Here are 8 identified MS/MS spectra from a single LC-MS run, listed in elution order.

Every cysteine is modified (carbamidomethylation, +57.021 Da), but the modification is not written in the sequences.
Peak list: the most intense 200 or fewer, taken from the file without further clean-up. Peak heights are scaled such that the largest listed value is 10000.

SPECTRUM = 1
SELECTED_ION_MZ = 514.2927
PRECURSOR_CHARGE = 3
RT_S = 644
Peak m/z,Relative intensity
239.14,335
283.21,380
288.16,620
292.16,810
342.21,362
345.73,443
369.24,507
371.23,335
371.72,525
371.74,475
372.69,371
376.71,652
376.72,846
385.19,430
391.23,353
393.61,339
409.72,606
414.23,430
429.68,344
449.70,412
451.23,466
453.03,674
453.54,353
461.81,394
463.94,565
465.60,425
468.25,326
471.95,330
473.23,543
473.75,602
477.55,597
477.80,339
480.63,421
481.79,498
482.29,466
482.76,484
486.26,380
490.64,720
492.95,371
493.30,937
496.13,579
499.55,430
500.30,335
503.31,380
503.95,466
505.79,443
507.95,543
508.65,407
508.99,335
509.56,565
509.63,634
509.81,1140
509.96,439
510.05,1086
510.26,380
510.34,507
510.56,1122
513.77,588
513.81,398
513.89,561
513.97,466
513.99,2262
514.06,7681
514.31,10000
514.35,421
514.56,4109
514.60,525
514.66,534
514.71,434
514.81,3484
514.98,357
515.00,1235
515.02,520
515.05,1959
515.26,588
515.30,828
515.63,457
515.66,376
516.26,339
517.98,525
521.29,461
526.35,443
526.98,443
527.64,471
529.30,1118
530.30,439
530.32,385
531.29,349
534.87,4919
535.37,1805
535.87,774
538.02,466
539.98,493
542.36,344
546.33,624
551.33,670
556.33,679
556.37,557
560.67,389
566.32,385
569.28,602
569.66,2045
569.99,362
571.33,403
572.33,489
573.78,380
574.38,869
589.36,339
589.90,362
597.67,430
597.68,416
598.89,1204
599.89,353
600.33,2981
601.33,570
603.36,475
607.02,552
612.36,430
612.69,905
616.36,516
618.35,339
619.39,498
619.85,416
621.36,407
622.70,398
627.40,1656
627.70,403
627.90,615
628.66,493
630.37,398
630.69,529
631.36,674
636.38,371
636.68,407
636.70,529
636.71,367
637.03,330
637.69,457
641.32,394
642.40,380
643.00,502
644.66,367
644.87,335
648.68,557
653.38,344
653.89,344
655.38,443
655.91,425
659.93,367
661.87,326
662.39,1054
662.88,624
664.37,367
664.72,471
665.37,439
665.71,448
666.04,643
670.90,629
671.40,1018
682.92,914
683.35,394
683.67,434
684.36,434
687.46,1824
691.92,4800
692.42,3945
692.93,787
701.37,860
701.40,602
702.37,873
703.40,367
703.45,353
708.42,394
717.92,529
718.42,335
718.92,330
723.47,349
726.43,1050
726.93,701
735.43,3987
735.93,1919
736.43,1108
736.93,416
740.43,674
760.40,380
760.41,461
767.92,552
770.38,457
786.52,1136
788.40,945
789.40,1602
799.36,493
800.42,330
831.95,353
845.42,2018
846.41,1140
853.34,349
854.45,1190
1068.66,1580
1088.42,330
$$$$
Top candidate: ASEGQPGKVIEVKAK
Confidence: 99%
Not ruled out: nothing close
Intensity explained: 15%
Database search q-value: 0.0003
From protein: Ester hydrolase C11orf54 (C11orf54, Q9H0W9)
Measured neutral mass: 1539.856 Da
Labelled peaks: 288.16 b3; 473.23 b5; 534.87 y10^2; 556.37 y5-H2O; 574.38 y5; 627.40 y12^2; 662.39 b13^2; 687.46 y6; 691.92 y13^2; 735.43 y14^2; 786.52 y7; 854.45 b9; 1068.66 y10

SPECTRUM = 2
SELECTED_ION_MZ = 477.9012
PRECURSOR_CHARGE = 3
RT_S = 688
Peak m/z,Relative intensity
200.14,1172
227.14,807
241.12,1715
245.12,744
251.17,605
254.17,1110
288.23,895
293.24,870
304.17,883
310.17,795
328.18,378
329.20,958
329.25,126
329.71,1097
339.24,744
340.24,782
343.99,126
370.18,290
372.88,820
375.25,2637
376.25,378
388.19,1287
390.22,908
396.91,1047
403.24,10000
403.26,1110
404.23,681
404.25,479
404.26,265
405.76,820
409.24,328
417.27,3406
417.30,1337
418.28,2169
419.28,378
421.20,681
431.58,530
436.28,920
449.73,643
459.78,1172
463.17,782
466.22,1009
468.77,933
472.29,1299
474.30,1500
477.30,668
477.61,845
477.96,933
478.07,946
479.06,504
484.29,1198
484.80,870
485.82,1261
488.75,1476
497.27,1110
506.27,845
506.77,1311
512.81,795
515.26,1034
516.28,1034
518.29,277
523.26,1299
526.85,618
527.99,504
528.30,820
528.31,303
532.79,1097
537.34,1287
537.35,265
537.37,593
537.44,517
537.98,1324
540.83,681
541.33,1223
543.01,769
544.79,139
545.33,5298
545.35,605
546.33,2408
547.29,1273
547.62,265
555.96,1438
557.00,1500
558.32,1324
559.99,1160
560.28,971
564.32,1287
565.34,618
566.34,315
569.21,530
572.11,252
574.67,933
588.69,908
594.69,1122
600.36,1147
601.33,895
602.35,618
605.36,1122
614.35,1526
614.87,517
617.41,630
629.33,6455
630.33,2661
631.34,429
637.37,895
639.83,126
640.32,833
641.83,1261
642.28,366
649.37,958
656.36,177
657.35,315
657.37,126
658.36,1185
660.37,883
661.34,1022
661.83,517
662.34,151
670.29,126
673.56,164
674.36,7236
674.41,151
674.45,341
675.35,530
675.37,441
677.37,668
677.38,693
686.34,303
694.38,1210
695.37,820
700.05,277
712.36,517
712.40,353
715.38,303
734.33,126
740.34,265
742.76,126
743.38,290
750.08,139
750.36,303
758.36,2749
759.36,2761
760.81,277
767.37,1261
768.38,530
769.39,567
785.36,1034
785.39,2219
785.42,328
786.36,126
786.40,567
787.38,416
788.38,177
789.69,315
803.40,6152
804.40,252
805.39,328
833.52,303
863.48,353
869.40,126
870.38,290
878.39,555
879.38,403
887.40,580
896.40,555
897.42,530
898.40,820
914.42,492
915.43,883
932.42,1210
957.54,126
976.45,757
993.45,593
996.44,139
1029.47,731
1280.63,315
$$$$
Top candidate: RM(+15.99)VPEEEQELR
Confidence: 99%
Not ruled out: nothing close
Intensity explained: 30%
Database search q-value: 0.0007
From protein: Retinaldehyde-binding protein 1 (RLBP1, P12271)
Measured neutral mass: 1430.682 Da
Labelled peaks: 288.23 y2; 304.17 b2; 375.25 a3; 403.24 b3; 417.27 y3; 515.26 y8^2; 528.30 y4-NH3; 545.33 y4; 629.33 b5 or b10^2; 674.36 y5; 740.34 b6-H2O; 758.36 b6; 803.40 y6; 804.40 y6 iso1; 887.40 b7; 915.43 y7-NH3; 932.42 y7; 1029.47 y8

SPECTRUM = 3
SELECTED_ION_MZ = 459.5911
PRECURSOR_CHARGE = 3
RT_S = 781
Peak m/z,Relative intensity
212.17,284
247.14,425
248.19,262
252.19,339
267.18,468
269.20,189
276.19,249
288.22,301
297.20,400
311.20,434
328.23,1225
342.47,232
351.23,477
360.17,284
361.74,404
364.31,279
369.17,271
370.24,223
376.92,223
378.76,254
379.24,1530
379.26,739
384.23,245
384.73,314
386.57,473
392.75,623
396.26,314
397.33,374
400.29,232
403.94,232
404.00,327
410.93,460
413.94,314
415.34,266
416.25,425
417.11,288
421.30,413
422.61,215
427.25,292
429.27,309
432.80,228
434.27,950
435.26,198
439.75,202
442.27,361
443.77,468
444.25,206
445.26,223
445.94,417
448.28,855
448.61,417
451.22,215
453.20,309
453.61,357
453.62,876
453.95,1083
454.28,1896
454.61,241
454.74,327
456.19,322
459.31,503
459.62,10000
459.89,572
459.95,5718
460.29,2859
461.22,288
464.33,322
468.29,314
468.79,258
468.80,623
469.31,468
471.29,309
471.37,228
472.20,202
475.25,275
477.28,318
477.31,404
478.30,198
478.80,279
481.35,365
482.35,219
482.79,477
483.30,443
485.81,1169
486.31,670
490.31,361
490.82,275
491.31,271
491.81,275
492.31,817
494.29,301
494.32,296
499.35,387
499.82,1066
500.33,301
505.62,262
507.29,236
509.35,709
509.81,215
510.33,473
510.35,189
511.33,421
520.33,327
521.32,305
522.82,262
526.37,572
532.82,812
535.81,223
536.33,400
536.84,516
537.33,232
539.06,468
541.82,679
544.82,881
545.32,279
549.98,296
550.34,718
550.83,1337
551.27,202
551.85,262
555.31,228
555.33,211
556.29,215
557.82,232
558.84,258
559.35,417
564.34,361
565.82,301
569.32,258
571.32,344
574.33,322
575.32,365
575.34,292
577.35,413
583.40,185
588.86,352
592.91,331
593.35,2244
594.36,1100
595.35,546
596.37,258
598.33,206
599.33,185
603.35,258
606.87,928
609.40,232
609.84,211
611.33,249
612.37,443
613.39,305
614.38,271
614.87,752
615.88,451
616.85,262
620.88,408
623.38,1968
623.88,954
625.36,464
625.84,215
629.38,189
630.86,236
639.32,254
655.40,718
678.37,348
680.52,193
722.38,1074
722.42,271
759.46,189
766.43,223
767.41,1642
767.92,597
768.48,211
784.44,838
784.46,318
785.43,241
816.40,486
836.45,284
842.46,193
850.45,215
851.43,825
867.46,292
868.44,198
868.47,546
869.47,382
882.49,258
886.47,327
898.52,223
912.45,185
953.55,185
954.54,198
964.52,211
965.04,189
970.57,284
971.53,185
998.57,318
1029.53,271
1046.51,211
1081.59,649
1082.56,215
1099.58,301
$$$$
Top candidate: KRLQEETLTKM
Confidence: 99%
Not ruled out: nothing close
Intensity explained: 16%
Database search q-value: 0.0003
From protein: KH domain-containing, RNA-binding, signal transduction-associated protein 3 (KHDRBS3, O75525)
Measured neutral mass: 1375.751 Da
Labelled peaks: 297.20 y5^2; 328.23 b5^2; 379.24 y3; 392.75 b6^2; 453.95 parent-H2O^3; 492.31 y4; 499.82 b8^2; 509.35 b4-NH3; 526.37 b4; 550.34 b9^2; 593.35 y5; 594.36 y5 iso1; 655.40 b5; 722.38 y6; 784.44 b6; 851.43 y7; 998.57 b8; 1099.58 b9

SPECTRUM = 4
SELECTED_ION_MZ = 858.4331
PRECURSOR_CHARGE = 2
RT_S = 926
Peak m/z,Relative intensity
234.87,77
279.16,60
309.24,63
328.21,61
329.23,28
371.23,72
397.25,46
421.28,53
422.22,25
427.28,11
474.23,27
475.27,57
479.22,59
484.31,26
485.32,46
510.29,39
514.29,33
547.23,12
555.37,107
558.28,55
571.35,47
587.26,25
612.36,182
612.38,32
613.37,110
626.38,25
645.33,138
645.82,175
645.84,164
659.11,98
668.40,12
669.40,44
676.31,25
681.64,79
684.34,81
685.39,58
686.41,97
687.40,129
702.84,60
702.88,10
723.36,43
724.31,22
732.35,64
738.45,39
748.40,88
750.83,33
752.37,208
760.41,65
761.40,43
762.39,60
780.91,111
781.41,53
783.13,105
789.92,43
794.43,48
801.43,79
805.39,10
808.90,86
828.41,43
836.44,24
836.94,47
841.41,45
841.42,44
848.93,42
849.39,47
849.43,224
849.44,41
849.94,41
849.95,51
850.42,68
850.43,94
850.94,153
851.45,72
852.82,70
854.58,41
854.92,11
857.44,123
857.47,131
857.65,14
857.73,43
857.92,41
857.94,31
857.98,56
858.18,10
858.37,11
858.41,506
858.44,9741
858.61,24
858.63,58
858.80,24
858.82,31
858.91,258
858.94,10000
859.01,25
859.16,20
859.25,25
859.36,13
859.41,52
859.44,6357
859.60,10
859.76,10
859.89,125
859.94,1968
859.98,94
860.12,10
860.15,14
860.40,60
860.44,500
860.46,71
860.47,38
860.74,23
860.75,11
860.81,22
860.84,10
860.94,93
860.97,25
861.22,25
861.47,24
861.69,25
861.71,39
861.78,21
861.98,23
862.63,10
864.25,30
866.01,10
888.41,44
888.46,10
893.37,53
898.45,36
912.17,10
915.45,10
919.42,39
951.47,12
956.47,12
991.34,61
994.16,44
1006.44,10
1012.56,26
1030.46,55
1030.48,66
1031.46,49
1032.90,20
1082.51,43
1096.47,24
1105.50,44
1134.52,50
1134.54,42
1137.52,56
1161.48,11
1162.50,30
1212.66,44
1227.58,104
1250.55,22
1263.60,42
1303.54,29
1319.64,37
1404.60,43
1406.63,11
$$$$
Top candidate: VLVDKMDSTDQISKH
Confidence: 99%
Not ruled out: nothing close
Intensity explained: 5%
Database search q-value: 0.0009
From protein: Interphotoreceptor matrix proteoglycan 2 (IMPG2, Q9BZV3)
Measured neutral mass: 1714.852 Da
Labelled peaks: 371.23 y3; 427.28 b4; 484.31 y4; 555.37 b5; 612.36 y5; 645.33 y11^2; 668.40 b6-H2O; 669.40 b6-NH3; 686.41 b6; 702.84 y12^2; 752.37 y13^2; 801.43 b7; 808.90 y14^2; 828.41 y7; 849.43 parent-H2O^2; 888.41 b8; 898.45 y8-NH3; 915.45 y8; 1012.56 y9-H2O; 1030.48 y9; 1031.46 y9 iso1; 1161.48 y10; 1404.60 y12

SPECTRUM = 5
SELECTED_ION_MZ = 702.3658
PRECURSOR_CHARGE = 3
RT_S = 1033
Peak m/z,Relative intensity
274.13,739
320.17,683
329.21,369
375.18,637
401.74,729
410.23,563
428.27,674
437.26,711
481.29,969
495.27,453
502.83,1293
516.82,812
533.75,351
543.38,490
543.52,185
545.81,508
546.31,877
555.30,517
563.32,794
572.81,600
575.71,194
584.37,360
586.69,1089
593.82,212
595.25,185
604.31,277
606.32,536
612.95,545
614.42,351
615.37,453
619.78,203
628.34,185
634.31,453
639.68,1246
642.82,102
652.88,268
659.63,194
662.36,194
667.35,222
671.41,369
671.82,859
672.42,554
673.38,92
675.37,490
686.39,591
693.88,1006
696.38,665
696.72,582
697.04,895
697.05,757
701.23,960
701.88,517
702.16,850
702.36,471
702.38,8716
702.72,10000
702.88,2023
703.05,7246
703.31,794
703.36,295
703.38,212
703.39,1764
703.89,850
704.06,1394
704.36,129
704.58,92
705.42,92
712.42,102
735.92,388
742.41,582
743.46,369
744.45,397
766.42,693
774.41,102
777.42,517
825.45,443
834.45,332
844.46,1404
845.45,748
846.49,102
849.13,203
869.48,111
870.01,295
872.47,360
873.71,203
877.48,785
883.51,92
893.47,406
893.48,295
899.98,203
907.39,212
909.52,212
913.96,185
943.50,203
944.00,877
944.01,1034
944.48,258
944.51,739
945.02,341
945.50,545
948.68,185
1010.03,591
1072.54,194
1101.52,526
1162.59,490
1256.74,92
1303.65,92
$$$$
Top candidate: SMAKEGVVAAAEKTKQGVTEA
Confidence: 99%
Not ruled out: nothing close
Intensity explained: 5%
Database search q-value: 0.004
From protein: Beta-synuclein (SNCB, Q16143)
Measured neutral mass: 2104.076 Da
Labelled peaks: 545.81 y10^2; 572.81 b12^2; 696.38 parent-H2O^3; 844.46 y17^2; 893.47 b18^2

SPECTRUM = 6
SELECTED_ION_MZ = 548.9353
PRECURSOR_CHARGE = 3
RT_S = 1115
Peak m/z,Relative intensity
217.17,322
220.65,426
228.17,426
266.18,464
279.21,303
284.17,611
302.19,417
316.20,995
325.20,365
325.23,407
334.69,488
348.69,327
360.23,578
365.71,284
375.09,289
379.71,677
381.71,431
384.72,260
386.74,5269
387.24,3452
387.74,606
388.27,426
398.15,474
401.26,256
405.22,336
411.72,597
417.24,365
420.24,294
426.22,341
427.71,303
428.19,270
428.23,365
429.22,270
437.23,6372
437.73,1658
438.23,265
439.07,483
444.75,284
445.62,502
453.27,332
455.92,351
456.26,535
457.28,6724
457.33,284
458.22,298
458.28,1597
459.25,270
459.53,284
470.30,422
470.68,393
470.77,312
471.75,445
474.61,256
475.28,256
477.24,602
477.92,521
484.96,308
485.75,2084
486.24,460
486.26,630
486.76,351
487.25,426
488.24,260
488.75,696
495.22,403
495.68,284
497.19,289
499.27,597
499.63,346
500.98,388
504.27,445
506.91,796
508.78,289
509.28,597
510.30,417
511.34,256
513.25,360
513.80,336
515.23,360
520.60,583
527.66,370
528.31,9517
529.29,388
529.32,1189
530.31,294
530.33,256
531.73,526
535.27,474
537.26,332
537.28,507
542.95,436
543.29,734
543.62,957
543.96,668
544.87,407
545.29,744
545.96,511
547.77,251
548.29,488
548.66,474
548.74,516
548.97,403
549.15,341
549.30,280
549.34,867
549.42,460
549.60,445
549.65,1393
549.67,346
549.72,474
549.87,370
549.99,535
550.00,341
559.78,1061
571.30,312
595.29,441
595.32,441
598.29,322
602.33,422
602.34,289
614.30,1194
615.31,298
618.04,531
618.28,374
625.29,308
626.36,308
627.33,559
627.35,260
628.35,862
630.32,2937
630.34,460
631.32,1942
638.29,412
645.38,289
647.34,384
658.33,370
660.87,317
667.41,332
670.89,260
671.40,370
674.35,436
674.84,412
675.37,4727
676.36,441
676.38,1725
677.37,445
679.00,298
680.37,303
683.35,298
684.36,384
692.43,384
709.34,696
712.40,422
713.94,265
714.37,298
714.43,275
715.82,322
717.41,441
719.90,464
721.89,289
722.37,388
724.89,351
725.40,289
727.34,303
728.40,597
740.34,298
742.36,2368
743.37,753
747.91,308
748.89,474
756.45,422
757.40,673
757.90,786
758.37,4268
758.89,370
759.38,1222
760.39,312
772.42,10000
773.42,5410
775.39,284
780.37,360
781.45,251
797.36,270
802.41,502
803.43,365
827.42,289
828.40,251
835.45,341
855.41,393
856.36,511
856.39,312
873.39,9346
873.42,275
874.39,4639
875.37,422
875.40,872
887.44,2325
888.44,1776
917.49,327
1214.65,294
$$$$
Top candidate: MQRDVQDPFAPRGQ
Confidence: 99%
Not ruled out: nothing close
Intensity explained: 42%
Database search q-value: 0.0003
Measured neutral mass: 1643.784 Da
Labelled peaks: 360.23 y3; 386.74 y7^2; 437.23 b7^2; 457.28 y4; 485.75 b8^2; 528.31 y5; 529.29 y5 iso1; 630.32 b5; 675.37 y6; 676.36 y6 iso1; 758.37 b6; 772.42 y7; 773.42 y7 iso1; 873.39 b7; 887.44 y8

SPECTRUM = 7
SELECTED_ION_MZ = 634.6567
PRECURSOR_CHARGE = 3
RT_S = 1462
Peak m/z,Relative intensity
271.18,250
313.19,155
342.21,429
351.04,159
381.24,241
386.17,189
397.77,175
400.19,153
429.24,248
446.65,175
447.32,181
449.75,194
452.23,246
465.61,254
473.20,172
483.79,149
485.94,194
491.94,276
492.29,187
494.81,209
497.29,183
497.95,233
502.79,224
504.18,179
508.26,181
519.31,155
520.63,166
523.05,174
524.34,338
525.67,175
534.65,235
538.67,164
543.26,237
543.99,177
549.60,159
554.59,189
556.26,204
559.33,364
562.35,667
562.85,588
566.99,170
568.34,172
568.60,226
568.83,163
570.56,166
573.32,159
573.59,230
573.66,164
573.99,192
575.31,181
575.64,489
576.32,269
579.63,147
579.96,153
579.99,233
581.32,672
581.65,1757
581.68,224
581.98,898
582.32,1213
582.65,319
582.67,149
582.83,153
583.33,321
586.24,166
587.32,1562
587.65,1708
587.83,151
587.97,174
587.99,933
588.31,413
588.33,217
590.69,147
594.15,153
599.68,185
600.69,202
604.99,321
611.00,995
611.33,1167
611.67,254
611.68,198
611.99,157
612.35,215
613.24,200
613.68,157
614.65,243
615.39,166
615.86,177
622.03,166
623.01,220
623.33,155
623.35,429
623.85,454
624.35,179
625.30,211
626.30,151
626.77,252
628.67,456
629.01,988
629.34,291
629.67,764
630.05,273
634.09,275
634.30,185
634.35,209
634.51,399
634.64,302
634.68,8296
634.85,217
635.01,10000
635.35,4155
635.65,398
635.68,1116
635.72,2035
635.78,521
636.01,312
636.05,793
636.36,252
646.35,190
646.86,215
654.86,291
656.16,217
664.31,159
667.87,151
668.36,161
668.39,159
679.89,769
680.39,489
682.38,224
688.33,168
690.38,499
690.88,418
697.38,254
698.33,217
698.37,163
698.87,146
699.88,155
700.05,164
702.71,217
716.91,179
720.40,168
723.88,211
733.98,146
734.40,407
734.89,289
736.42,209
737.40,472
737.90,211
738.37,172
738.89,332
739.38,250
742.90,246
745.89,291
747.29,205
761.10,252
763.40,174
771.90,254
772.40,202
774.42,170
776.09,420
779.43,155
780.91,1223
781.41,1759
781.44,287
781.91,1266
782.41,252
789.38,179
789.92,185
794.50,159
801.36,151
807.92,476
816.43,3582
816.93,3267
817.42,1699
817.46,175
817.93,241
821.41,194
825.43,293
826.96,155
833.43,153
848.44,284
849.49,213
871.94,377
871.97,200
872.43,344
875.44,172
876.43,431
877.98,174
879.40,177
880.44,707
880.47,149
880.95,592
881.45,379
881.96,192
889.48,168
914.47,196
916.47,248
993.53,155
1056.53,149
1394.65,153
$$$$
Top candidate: AAQASDLEKIHLDEKSF
Confidence: 99%
Not ruled out: nothing close
Intensity explained: 16%
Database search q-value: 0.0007
From protein: Transaldolase (TALDO1, P37837)
Measured neutral mass: 1900.948 Da
Labelled peaks: 271.18 b3; 342.21 b4; 381.24 y3; 429.24 b5; 581.65 y15-H2O^3 or y15-NH3^3; 587.65 y15^3; 611.33 y16^3; 623.35 y10^2; 625.30 y5; 629.01 parent-H2O^3; 679.89 y11^2; 737.40 y12^2; 780.91 y13^2; 816.43 y14^2; 825.43 b15^2; 875.44 y7; 880.44 y15^2; 914.47 b9

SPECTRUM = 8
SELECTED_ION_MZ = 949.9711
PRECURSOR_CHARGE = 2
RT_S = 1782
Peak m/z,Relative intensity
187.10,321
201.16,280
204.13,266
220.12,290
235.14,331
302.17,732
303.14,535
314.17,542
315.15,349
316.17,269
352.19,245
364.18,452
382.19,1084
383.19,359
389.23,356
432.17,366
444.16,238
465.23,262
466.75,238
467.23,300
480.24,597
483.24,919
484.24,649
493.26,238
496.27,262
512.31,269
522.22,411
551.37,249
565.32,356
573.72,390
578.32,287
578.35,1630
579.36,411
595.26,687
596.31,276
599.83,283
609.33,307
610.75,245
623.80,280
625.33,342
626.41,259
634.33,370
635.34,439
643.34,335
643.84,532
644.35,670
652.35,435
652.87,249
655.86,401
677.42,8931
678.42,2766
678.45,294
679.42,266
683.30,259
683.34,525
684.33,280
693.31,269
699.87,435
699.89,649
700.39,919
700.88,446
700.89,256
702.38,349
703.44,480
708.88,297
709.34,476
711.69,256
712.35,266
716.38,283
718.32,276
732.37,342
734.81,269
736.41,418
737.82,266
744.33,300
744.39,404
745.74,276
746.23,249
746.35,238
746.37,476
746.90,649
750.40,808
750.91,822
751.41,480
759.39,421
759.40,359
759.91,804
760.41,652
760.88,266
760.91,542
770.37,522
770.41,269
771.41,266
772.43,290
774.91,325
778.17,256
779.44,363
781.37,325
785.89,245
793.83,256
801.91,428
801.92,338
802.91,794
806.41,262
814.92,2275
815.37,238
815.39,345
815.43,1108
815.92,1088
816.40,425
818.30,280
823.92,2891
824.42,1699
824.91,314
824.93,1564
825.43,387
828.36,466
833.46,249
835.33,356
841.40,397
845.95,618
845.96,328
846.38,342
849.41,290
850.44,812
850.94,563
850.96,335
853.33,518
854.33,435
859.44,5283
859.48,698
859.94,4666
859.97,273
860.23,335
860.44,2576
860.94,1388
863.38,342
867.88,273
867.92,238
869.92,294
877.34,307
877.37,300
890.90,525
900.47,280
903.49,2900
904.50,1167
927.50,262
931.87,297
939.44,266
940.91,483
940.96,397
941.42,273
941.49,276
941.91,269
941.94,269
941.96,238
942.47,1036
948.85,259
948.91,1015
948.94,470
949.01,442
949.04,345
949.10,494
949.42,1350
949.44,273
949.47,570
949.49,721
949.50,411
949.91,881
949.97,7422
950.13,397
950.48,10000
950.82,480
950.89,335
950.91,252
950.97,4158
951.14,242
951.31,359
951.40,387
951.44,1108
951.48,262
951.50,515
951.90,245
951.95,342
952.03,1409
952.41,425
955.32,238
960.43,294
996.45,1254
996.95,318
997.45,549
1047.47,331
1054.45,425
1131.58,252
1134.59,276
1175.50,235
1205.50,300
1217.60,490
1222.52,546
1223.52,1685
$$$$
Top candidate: IIDHVVPEPESSLTEAY
Confidence: 99%
Not ruled out: nothing close
Intensity explained: 22%
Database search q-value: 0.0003
From protein: Dihydropyrimidinase-related protein 3 (DPYSL3, Q14195)
Measured neutral mass: 1897.928 Da
Labelled peaks: 382.19 y3; 383.19 y3 iso1; 483.24 y4; 578.35 b5; 579.36 b5 iso1; 677.42 b6; 678.42 b6 iso1; 683.34 y6; 684.33 y6 iso1; 770.37 y7; 823.92 b15^2; 859.44 b16^2; 903.49 b8; 904.50 b8 iso1; 996.45 y9; 1222.52 y11

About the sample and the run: Material from Homo sapiens was analysed. Recorded for this sample: material: neural retina; clinical group: healthy (no visual impairment). Peptides were produced with chymotrypsin as the protease. Data were collected on timsTOF Pro 2. MS2 resolution: low (0.5 m/z tolerance).